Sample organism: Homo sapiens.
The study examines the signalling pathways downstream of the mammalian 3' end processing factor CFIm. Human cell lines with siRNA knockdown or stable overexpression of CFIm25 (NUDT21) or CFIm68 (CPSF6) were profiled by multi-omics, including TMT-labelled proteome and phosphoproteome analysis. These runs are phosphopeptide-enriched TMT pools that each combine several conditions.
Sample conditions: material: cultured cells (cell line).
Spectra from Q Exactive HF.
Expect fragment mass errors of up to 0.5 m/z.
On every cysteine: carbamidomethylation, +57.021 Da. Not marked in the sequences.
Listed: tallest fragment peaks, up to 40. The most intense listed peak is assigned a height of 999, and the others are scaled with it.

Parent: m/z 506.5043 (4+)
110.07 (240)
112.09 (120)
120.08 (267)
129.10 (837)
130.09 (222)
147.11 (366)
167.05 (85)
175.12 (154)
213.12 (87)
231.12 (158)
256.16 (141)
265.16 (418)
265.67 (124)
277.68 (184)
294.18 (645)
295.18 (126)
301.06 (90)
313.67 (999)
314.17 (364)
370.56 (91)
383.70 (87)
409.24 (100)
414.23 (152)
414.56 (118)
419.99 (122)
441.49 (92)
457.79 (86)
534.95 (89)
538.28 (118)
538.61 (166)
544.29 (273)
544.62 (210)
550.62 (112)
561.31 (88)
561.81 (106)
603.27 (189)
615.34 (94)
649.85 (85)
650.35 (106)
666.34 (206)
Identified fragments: nothing assigned
Shortlist: none found
Measured neutral mass: 2021.988 Da